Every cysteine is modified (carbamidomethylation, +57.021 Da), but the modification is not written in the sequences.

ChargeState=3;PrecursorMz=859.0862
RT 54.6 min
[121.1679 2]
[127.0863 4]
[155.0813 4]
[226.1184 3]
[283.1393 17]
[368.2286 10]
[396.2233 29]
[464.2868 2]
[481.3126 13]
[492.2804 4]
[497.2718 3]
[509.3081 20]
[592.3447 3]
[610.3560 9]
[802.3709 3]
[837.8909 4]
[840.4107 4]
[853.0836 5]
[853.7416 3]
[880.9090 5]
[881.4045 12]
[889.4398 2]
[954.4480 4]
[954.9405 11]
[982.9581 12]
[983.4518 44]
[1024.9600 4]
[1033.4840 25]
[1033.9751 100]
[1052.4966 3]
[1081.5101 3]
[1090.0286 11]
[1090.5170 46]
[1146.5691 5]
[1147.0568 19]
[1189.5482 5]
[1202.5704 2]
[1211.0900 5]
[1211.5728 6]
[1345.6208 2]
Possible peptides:
1) GPQLITGFSAEEGVHYQNETIQ[Deamidated]R, long shot, 35%
2) GPQLITGFSAEEGVHYQ[Deamidated]NETIQR, long shot, 30%
3) GPQLITGFSAEEGVHYQN[Deamidated]ETIQR, long shot, 30%
Source protein: Pre-mRNA-splicing factor cwf28 (cwf28, O43031)
Protein's organism: Schizosaccharomyces pombe
Annotation, taking the likeliest candidate: {"y7": 889.4398, "y8": 1052.4966, "y13++": 802.3709, "y14++": 837.8909, "y15++": 881.4045, "y16++": 954.9405, "y17++": 983.4518, "y18++": 1033.9751, "y19++": 1090.5170, "y20++": 1147.0568, "y21++": 1211.0900, "b2": 155.0813, "b3": 283.1393, "b4": 396.2233, "b5": 509.3081, "b6": 610.3560, "y18-H2O++": 1024.9600, "y19-H2O++": 1081.5101, "y21-NH3++": 1202.5704, "b5-NH3": 492.2804, "b6-H2O": 592.3447, "a2": 127.0863, "a4": 368.2286, "a5": 481.3126, "parent-H2O+++": 853.0836, "internal PQ": 226.1184}

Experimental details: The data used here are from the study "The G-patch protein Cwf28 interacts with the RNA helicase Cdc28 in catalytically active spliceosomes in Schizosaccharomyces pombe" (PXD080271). Species sampled: Schizosaccharomyces pombe. The sample: strain: h- cwf28-TAP::KanMX4; genotype: Cwf28 C-terminally TAP-tagged; material: tandem affinity purification eluate from cells; treatment: bait: Cwf28-TAP; medium: YE + 5S, 32 °C; extract: tandem affinity purification, tryptic digest. Protease for the digest: trypsin. Mass spectrometer LTQ Orbitrap Elite, fragmentation HCD.